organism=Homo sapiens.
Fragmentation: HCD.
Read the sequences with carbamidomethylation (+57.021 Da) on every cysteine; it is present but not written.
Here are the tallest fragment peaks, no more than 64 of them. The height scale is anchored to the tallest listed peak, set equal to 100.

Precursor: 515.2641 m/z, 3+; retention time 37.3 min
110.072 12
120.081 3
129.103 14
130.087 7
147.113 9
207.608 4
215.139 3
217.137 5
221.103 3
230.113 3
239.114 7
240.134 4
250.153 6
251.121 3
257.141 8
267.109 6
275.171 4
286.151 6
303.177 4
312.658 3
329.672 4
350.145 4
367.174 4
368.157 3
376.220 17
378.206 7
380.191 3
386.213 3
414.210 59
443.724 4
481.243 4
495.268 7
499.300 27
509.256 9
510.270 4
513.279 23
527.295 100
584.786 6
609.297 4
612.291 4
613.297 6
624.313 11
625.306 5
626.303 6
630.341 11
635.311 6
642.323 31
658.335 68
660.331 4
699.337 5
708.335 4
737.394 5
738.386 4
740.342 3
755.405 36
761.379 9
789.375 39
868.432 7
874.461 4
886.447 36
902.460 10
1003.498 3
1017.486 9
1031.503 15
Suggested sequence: REQIMMLEHTQK
Confidence: confident
Also possible: none found
Modifications: none | Molecular formula: C64H110N20O20S2 | Monoisotopic mass: 1542.7647 Da | Precursor mass error: +3.8 ppm | Matched intensity: 91% | Bond coverage: 10 of 11 | From protein: Guanylate-binding protein 6 (GBP6, Q6ZN66) | Taxon: Homo sapiens | Order not fixed by the main ion series: R1-E2
Marked peaks:
110.072: imm(H)
129.103: y1-H2O
130.087: y1-NH3
147.113: y1
207.608: b3²⁺
221.103: int(HT-H2O)
230.113: int(TQ)
239.114: int(HT)
257.141: y4²⁺
267.109: int(EH)
275.171: y2
286.151: b2
312.658: y5-H2O²⁺
329.672: b5²⁺
350.145: int(EHT-H2O)
367.174: int(HTQ)
368.157: int(EHT)
376.220: y3
378.206: y6²⁺
380.191: int(LEH)
386.213: a3
414.210: b3
443.724: y7²⁺
481.243: int(LEHT)
495.268: y4-H2O
499.300: a4
510.270: b4-NH3
513.279: y4
527.295: b4
584.786: b9²⁺
624.313: y5-H2O
626.303: b10-H2O²⁺
630.341: a5
635.311: b10²⁺
642.323: y5
658.335: b5
699.337: b11²⁺
737.394: y6-H2O
738.386: y6-NH3
755.405: y6
761.379: a6
789.375: b6
868.432: y7-H2O
874.461: a7
886.447: y7
902.460: b7
1017.486: y8
1031.503: b8